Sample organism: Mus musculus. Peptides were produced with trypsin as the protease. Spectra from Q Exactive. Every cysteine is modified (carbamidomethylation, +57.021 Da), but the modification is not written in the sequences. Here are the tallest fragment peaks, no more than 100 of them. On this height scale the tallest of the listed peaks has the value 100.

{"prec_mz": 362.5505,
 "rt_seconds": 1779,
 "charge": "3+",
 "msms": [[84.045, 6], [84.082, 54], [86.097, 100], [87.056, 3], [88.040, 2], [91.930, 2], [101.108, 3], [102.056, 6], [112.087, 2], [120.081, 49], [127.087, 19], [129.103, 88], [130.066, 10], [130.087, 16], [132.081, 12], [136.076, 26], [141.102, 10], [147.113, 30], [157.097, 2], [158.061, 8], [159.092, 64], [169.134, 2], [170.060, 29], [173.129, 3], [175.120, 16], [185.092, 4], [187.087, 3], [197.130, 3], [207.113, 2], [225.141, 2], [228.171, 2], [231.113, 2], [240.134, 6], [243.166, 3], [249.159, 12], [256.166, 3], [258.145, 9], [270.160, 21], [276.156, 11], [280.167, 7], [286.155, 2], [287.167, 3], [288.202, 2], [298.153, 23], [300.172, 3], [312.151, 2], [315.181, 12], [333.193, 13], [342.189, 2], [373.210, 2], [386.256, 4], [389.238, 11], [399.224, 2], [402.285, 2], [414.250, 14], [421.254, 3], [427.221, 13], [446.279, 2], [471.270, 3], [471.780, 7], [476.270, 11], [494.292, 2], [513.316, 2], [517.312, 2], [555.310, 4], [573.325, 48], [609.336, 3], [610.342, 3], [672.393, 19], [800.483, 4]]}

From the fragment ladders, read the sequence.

The neutral mass calculated from the precursor m/z 362.5505 and charge 3+ is 1084.630 Da.

y ladder as read from the C-terminus, with water plus a proton (19.018) as the base:
y1 147.113: +128.095 = K
y2 276.156: +129.043 = E
y3 389.238: +113.082 = L/I
y4 476.270: +87.032 = S
y5 573.325: +97.055 = P
y6 672.393: +99.068 = V
y7 800.483: +128.090 = K
Subtract the last y ion from the whole peptide (MH+): 285.15 = possibly E + R, or V + W

The b ladder begins at 1.007 (a proton) and is read from the N-terminus:
b2 286.155: +285.148 = possibly E + R, or V + W
b3 414.250: +128.095 = K
b4 513.316: +99.066 = V

Reading, N- to C-terminus: [gap 285.148]KVPSLEK (unresolved stretches are given as masses). Mass does not tell L from I, so L stands for either.

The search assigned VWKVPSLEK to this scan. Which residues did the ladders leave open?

Gap 285.148 -> VW (285.148)
Its calculated mass is 1084.628 Da, and the precursor gives 1084.630.

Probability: 0.99
Identified fragments: [(147.113, "y1"), (276.156, "y2"), (389.238, "y3"), (476.270, "y4"), (573.325, "y5"), (287.167, "y5++"), (672.393, "y6"), (800.483, "y7"), (286.155, "b2"), (414.250, "b3"), (513.316, "b4"), (129.103, "y1-H2O"), (130.087, "y1-NH3"), (258.145, "y2-H2O"), (130.066, "y2-NH3++"), (555.310, "y5-H2O"), (386.256, "a3"), (157.097, "int PS-CO"), (169.134, "int VP-CO"), (185.092, "int PS"), (197.130, "int VP"), (228.171, "int KV"), (315.181, "int WK"), (427.221, "int PSLE"), (84.045, "imm. E-H2O"), (84.082, "imm. K-NH3"), (86.097, "imm. L/I"), (101.108, "imm. K"), (102.056, "imm. E"), (159.092, "imm. W")]